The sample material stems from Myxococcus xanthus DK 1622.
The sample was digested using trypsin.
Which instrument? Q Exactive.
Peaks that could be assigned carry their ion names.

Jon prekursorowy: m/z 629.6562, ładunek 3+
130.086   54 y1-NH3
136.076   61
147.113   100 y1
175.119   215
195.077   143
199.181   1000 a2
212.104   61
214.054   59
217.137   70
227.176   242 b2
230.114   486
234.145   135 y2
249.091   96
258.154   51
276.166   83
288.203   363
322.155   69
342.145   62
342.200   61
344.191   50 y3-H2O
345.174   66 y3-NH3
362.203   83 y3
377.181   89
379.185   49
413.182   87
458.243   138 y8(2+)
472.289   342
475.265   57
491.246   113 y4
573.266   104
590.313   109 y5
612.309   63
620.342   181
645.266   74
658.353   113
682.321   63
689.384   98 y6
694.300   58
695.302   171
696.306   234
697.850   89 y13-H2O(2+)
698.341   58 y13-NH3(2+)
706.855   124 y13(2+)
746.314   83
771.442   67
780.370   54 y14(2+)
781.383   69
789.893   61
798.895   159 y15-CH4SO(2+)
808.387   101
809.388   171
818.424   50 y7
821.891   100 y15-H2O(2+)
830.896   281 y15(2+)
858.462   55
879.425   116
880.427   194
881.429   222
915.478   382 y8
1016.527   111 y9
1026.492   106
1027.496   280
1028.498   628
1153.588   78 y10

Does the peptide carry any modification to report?
Yep: oxidation on M4.

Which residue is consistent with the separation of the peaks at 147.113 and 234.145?
With a residue mass of 87.032, serine (S) matches the gap of 87.032.

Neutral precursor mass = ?
1885.947 Da; that is (m/z − 1.00728) times 3.

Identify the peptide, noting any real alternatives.
LITM(+15.99)TSAHTPEVVEQSK (confident)

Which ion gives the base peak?
The peak at m/z 199.181 belongs to a2, i.e. the first 2 residues (LI), charge 1+, minus CO.

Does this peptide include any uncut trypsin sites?
It has none.

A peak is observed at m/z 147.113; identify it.
The ion at m/z 147.113 is y1, corresponding to the last residue (K), charge 1+.